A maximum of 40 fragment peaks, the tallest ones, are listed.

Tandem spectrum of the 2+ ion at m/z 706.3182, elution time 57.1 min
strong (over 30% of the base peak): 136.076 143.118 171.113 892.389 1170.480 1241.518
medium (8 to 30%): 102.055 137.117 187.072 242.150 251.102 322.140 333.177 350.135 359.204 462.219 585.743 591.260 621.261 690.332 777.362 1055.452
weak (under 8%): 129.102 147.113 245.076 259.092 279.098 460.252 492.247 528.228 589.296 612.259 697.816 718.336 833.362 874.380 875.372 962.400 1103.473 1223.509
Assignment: AVAN[Deamidated]YDSVEEGEK, secure
PTMs: deamidation on N4; Chemical formula: C59H90N14O26; Theoretical neutral mass: 1410.6151 Da; Precursor error: +4.8 ppm; Order not fixed by the main ion series: A1-V2, G11-E12
Matched peaks:
102.06 immonium E
129.10 y1-H2O
136.08 immonium Y
143.12 a2
147.11 y1
171.11 b2
187.07 AN[Deamidated] internal
242.15 b3
251.10 N[Deamidated]Y-CO internal
259.09 EE internal
279.10 N[Deamidated]Y internal
333.18 y3
350.14 AN[Deamidated]Y internal
462.22 y4
528.23 y9++
585.74 y10++
591.26 y5
612.26 y11-H2O++
621.26 y11++
690.33 y6
777.36 y7
874.38 y8-H2O
892.39 y8
1055.45 y9
1170.48 y10
1223.51 y11-H2O
1241.52 y11

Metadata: The sample comes from Homo sapiens. The sample: material: prostate tissue, FFPE radical prostatectomy; extract: whole cell protein extract, FASP digest; method: super-SILAC spike-in, SAX fractionation, Q Exactive. Proteolysis: trypsin. MS2 fragmentation method: HCD.